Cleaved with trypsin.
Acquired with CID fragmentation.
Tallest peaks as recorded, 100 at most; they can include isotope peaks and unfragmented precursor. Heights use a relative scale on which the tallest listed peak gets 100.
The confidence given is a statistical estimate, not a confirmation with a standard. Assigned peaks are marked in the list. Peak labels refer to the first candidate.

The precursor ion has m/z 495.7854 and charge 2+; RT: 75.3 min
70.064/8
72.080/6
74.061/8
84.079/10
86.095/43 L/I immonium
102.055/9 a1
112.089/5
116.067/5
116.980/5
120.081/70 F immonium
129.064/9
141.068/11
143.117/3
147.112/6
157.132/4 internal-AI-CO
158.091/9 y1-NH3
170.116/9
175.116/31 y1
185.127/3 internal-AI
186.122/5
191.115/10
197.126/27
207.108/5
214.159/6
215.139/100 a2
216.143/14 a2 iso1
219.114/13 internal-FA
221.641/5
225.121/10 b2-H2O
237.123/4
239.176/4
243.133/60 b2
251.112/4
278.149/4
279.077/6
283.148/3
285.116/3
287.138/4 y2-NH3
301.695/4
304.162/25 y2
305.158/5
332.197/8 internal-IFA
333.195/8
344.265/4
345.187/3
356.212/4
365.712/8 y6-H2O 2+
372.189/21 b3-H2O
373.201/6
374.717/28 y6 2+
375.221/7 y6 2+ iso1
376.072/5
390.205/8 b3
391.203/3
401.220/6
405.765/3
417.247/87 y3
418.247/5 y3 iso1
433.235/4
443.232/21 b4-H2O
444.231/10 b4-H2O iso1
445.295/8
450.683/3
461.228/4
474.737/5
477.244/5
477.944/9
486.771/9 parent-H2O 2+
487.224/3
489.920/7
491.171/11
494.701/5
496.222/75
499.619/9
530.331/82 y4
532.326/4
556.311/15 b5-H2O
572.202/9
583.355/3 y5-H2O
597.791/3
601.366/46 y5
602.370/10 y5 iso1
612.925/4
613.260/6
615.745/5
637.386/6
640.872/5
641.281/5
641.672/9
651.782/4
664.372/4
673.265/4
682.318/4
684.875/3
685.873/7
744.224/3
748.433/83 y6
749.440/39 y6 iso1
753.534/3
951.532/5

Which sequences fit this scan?
EIFAILER - very strong, 99%

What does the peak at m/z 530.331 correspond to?
For m/z 530.331, the assignment is y4: the last 4 residues (ILER), charge 1+.

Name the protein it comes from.
DUF7319 domain-containing protein (HFX_0815, I3R2S7), residues 88 to 95.